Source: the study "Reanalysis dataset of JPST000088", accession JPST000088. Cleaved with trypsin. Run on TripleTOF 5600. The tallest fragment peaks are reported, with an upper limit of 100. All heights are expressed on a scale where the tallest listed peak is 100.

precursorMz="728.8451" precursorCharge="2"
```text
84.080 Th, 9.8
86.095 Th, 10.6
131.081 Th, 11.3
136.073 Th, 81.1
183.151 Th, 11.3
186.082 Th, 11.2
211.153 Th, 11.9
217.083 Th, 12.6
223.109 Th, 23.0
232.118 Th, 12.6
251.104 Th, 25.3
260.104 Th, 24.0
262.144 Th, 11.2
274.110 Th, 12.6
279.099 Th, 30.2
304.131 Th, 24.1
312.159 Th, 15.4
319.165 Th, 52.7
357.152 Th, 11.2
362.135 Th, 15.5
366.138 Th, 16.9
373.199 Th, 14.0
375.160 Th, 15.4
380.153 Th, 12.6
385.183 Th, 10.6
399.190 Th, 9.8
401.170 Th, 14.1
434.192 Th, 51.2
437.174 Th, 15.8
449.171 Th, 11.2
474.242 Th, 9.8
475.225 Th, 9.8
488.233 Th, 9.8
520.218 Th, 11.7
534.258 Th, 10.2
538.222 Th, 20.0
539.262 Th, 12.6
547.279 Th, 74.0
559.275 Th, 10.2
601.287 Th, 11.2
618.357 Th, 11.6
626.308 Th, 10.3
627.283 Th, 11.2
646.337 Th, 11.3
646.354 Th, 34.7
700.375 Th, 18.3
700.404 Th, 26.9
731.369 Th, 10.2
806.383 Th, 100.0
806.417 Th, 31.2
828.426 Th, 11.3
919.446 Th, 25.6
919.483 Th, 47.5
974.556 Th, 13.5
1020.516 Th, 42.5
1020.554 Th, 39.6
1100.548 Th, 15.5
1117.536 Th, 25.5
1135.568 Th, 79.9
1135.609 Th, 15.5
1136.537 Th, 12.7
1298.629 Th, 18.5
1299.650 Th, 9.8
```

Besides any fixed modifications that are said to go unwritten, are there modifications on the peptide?
Reportable modification: yes; carbamidomethylation on C7.

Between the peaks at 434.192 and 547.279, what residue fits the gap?
The match is leucine or isoleucine (L/I): gap 113.087, residue mass 113.084.

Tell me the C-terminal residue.
It is lysine (K).

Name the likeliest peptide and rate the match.
ASYDTLC[Carbamidomethyl]VLDGDK (confidence 99%)

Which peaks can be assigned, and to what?
262.144: y2
319.165: y3
434.192: y4
547.279: y5
646.354: y6
806.383: y7
1020.516: y9
437.174: b4
538.222: b5
1117.536: y10-H2O
559.275: y10-H2O^2
304.131: b3-H2O
520.218: b5-H2O
131.081: a2
217.083: int(DT)
223.109: int(SY-CO)
251.104: int(SY)
279.099: int(YD)
380.153: int(YDT)
401.170: int(LDGD)
474.242: int(TLC[Carbamidomethyl]V)
86.095: immonium L/I

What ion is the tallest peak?
The peak at m/z 806.383 belongs to y7, i.e. the last 7 residues (CVLDGDK), charge 1+.

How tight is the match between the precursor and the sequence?
theoretical_mz=728.8349; error=+14.1 ppm.